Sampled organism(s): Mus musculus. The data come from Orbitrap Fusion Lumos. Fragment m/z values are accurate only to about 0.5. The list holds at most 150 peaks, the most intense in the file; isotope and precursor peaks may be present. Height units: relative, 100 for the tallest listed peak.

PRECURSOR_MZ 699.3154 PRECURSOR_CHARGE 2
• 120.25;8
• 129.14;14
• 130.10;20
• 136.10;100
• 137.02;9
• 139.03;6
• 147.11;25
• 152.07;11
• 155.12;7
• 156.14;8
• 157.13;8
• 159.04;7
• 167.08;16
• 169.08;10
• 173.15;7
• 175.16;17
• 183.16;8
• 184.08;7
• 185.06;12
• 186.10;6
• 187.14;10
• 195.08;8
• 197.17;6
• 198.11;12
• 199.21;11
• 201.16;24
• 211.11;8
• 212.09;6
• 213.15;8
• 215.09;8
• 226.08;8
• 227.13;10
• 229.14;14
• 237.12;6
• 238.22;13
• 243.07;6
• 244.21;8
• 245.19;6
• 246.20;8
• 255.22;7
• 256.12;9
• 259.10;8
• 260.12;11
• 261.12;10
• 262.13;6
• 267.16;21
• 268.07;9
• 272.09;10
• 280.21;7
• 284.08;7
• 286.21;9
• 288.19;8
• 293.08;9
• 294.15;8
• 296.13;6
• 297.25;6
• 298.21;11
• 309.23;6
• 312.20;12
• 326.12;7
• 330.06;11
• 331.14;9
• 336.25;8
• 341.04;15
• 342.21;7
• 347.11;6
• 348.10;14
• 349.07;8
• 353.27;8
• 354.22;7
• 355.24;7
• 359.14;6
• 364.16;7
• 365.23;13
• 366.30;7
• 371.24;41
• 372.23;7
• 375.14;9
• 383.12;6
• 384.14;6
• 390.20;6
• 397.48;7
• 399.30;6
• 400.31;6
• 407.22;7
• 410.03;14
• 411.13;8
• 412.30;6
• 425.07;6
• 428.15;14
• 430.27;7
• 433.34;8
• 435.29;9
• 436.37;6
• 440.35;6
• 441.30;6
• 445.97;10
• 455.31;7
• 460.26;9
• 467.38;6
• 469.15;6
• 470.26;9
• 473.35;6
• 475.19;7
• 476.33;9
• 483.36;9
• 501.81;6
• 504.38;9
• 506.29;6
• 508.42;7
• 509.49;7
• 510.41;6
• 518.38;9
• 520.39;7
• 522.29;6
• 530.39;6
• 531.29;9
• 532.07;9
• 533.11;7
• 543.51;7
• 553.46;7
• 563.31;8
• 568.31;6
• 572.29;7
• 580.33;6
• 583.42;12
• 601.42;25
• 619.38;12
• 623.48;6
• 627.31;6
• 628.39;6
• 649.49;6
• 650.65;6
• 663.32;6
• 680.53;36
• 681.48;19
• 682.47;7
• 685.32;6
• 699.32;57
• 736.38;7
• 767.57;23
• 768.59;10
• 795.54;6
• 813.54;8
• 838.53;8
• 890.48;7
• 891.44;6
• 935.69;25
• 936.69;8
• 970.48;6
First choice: S[+79.9663]AGS[+79.9663]PASPLVPVR (almost certain)
Mass error: +0.7 ppm; Explained intensity: 18%; Backbone bonds with an ion: 9 of 12
Annotated peaks: 175.16 is y1; 371.24 is y3; 470.26 is y4; 583.42 is y5; 680.53 is y6; 341.04 is y6^2+; 767.57 is y7; 838.53 is y8; 935.69 is y9; 296.13 is b3; 353.27 is y3-H2O; 198.11 is b3-H3PO4; 365.23 is b4-H3PO4; 211.11 is a2; 372.23 is y3 M+1; 681.48 is y6 M+1; 768.59 is y7 M+1; 936.69 is y9 M+1